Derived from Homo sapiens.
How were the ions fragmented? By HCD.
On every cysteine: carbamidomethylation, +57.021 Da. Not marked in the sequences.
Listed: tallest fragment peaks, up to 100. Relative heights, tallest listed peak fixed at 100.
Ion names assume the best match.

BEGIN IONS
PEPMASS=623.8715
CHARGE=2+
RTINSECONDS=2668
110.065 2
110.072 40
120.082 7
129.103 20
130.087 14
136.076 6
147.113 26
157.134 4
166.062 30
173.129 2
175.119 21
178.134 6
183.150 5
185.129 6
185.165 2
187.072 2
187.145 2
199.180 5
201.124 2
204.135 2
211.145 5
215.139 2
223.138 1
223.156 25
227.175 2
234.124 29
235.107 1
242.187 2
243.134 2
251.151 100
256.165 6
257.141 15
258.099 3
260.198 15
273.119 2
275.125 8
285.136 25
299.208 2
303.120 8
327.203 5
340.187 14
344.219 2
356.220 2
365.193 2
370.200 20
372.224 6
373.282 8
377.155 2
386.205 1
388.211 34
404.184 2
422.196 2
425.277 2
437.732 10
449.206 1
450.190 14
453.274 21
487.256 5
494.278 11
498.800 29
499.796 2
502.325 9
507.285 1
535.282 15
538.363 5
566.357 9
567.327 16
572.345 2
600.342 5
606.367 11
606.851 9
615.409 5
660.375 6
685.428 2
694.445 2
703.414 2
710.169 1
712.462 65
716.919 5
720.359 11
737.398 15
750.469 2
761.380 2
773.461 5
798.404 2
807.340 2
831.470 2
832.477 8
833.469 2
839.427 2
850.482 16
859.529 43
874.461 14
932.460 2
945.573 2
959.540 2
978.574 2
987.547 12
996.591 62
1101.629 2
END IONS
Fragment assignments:
251.15 b2
712.46 y6
996.59 y8
859.53 y7
110.07 immonium H
388.21 b3
498.80 y8(2+)
147.11 y1
285.14 int HF
223.16 a2
453.27 int PLEL
370.20 b3-18
129.10 y1-18
567.33 y9(2+)
260.20 y2
257.14 int HF-28
535.28 b4
340.19 int PLE
874.46 b7
130.09 y1-17
987.55 b8
494.28 b8(2+)
437.73 b7(2+)
566.36 int PLELL
502.33 y4
373.28 y3
275.13 int HH
120.08 immonium F
487.26 int FPLE
183.15 int PL-28
211.15 int PL
199.18 int LL-28
615.41 y5
243.13 int LE
978.57 y8-18
215.14 int LE-28
422.20 int HHF
356.22 int LEL
227.18 int LL
694.45 y6-18
242.19 y2-18
507.29 a4
Match: LHHFPLELLK
Probability correct: 0.99
PTMs: none
Formula: C61H95N15O13
Calculated monoisotopic mass: 1245.7234 Da
Mass error: +4.1 ppm
Explained intensity: 71%
Protein match: Leucine-rich repeat-containing protein 28 (LRRC28, Q86X40)
Protein positions: 27-36
Protein's organism: Homo sapiens
Order not shown by the fragments: none